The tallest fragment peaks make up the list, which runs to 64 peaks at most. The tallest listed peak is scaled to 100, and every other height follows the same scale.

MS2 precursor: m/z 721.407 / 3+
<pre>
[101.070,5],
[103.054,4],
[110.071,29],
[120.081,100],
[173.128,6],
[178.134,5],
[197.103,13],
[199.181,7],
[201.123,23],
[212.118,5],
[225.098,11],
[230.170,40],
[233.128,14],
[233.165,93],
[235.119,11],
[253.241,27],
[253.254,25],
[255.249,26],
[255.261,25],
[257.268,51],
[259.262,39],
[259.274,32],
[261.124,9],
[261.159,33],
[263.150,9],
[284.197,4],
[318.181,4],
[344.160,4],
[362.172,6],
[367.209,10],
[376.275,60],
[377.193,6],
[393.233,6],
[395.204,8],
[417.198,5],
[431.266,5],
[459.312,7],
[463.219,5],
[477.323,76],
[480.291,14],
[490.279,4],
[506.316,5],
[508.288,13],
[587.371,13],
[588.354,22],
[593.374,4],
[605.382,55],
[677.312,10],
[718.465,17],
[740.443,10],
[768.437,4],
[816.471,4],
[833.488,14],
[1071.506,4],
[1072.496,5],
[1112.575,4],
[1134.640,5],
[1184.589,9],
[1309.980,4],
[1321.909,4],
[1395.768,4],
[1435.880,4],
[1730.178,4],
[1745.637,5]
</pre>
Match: FLLGISHPYTTVDIQTK[TMT6plex] (confident)
Mods: a TMT 6/10/11-plex tag on K17
Calculated mass: 2161.1986 Da
Matched intensity: 66%
Bonds covered: 8 of 16
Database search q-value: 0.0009
Observed mass: 2161.199 Da
Order not fixed by the main ion series: F1-L2, L3-G4, I5-H7, P8-V12
Peak labels:
  101.070 immonium Q
  110.071 immonium H
  120.081 immonium F
  173.128 internal IS-CO
  197.103 internal SH-CO
  201.123 internal IS
  225.098 internal SH
  230.170 whole tag
  233.128 internal PY-CO
  233.165 a2
  235.119 internal HP
  261.124 internal PY
  261.159 b2
  284.197 internal LLG
  344.160 internal PYT-H2O
  362.172 internal PYT
  376.275 y1
  395.204 internal GISH
  417.198 internal TTVD
  431.266 b4
  459.312 y2-H2O
  463.219 internal PYTT
  477.323 y2
  587.371 y3-H2O
  588.354 y3-NH3
  605.382 y3
  677.312 internal PYTTVD
  718.465 y4
  740.443 a7
  768.437 b7
  816.471 y5-NH3
  833.488 y5

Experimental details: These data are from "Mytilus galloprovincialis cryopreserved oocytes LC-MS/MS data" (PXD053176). The specimen is from Mytilus galloprovincialis. Sample conditions: material: oocytes; multiplexed conditions: seawater control, DMSO 1.5 M, ethylene glycol 1.5 M, each cryoprotectant with flash freezing or monitored slow freezing; fraction: 6. Digested with trypsin. Instrument: LTQ Orbitrap Elite.